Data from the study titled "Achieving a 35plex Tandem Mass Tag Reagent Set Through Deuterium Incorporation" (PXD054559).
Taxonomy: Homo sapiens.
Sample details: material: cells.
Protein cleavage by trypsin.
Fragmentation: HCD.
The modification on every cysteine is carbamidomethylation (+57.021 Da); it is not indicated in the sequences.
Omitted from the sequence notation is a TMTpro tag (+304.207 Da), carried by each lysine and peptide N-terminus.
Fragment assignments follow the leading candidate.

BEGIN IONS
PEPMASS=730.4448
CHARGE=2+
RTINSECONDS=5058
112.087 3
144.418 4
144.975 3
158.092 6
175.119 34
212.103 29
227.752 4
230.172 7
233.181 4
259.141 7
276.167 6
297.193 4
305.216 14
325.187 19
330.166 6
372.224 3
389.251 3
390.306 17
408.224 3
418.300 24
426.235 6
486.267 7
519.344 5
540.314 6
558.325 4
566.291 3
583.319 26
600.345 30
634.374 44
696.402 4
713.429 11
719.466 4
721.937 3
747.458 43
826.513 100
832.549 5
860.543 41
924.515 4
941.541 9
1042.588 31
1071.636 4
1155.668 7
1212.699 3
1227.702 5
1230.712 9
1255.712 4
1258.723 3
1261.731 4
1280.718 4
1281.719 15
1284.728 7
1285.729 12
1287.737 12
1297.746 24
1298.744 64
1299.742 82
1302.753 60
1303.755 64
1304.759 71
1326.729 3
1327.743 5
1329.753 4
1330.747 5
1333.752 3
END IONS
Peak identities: 175.119 -> y(1); 276.167 -> y(2); 389.251 -> y(3); 600.345 -> y(5); 713.429 -> y(6); 826.513 -> y(7); 941.541 -> y(8); 1042.588 -> y(9); 418.300 -> b(1); 519.344 -> b(2); 634.374 -> b(3); 747.458 -> b(4); 860.543 -> b(5); 1071.636 -> b(7); 158.092 -> y(1)-NH3; 259.141 -> y(2)-NH3; 372.224 -> y(3)-NH3; 486.267 -> y(4)-NH3; 583.319 -> y(5)-NH3; 696.402 -> y(6)-NH3; 924.515 -> y(8)-NH3; 390.306 -> a(1); 719.466 -> a(4); 832.549 -> a(5); 212.103 -> internal PN; 325.187 -> internal LPN; 330.166 -> internal TDL; 426.235 -> internal PNIT; 112.087 -> R-NH3 immonium; 305.216 -> intact tag
Candidate peptides:
#1 ITDLLPNITR, 0.99
Formula: C59[13C]7H115N15[15N]2O19
Calculated mass: 1458.8731 Da
Share of listed intensity explained: 51%
Protein match: Man(5)GlcNAc(2)-PP-dolichol translocation protein RFT1 (RFT1, Q96AA3)
Protein positions: 221-230